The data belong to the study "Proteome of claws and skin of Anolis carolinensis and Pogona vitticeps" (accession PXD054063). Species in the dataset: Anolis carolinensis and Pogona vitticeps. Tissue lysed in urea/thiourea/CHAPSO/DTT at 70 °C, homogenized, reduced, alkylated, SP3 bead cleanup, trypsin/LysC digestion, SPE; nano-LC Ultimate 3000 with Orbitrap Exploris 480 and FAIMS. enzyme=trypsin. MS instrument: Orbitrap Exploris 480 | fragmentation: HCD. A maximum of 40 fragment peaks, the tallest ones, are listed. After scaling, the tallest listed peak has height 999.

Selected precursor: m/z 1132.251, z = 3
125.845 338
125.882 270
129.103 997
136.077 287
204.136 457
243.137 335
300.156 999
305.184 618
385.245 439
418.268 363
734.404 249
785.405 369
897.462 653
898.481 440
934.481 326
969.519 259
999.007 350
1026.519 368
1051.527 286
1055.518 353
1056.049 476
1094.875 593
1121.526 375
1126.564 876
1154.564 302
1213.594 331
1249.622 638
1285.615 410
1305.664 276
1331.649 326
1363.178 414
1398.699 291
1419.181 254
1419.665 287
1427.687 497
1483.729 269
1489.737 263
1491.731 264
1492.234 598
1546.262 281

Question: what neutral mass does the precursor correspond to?
It is 3393.731 Da, since (m/z − 1.00728) × 3 gives that value.

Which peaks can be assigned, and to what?
204.136 -> y2, 305.184 -> y3, 418.268 -> y4, 734.404 -> y7, 897.462 -> y8, 1026.519 -> y9, 1154.564 -> y10, 1285.615 -> y11, 1398.699 -> y12, 1213.594 -> y20++, 1305.664 -> y22++, 1363.178 -> y23++, 1427.687 -> y24++, 1491.731 -> y25++, 1051.527 -> y27+++, 243.137 -> b2, 300.156 -> b3, 785.405 -> b7, 898.481 -> b8, 969.519 -> b9, 934.481 -> b16++, 999.007 -> b17++, 1249.622 -> b21++, 129.103 -> y1-H2O, 1419.181 -> y24-NH3++, 1126.564 -> precursor-NH3+++, 136.077 -> immonium Y, 1492.234 -> y25++ iso1

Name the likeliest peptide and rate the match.
IEGLKEDLAYLNKNHEELMQEYSTQLTGK
How sure: 90%
Other possibilities: none close